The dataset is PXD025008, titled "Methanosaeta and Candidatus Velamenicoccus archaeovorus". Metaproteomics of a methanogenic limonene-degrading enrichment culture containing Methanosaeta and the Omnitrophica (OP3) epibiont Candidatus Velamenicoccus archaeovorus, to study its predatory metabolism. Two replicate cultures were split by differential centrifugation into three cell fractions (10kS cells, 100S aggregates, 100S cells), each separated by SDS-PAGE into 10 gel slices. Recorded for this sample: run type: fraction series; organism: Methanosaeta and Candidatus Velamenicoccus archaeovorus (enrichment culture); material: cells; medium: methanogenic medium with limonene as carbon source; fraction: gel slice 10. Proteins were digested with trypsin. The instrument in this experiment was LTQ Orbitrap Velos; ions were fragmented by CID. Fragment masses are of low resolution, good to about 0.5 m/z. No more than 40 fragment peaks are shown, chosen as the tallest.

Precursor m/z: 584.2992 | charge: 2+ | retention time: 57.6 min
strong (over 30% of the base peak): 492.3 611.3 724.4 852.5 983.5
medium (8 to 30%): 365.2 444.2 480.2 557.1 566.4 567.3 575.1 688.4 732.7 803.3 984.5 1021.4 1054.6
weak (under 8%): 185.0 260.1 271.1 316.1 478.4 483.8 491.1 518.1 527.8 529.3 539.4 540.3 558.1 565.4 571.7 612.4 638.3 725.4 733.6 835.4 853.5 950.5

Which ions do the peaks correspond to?
y3 365.2; y4 480.2; y5 611.3; y6 724.4; y7 852.5; y8 983.5; y8²⁺ 492.3; y9 1054.6; y9²⁺ 527.8; b2 185.0; b3 316.1; b4 444.2; b6 688.4; b7 803.3; b8 950.5; b9 1021.4; y7-NH3 835.4; b5-H2O 539.4; b5-NH3 540.3; a5 529.3; precursor-H2O²⁺ 575.1; y5 iso1 612.4; y6 iso1 725.4; y7 iso1 853.5; y8 iso1 984.5

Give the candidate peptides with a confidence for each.
IAMQLMDFAK [0.99]

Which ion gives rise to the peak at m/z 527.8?
m/z 527.8 is identified as y9²⁺, representing the last 9 residues (AMQLMDFAK), charge 2+.

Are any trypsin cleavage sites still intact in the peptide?
Zero missed sites.

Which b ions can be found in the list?
b2, b3, b4, b6, b7, b8 and b9.